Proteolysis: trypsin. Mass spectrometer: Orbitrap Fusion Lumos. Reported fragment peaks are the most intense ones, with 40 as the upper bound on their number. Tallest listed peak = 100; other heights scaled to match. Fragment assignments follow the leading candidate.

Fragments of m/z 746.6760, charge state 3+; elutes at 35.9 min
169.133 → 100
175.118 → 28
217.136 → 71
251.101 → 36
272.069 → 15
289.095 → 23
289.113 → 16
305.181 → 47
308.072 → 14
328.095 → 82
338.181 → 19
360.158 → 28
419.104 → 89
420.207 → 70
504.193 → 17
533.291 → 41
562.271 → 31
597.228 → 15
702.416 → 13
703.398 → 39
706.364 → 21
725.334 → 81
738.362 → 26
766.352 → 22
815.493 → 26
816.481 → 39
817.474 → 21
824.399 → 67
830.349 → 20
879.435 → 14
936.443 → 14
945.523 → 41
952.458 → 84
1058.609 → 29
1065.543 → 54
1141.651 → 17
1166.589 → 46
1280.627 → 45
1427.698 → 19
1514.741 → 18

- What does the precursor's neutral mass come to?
  The calculation (m/z − 1.00728) × 3 returns 2237.006 Da.

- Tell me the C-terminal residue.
  Arginine (R).

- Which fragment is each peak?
  175.118: y1+ | 338.181: y2+ | 562.271: y4+ | 725.334: y5+ | 824.399: y6+ | 952.458: y7+ | 1065.543: y8+ | 1166.589: y9+ | 1280.627: y10+ | 1427.698: y11+ | 1514.741: y12+ | 360.158: b3+ | 217.136: a2+ | 289.113: int SNS

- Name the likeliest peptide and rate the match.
  IMDYSNSFNTLQVYSHYR
Confidence in the match: 0.99

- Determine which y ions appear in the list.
  y1, y2, y4, y5, y6, y7, y8, y9, y10, y11 and y12.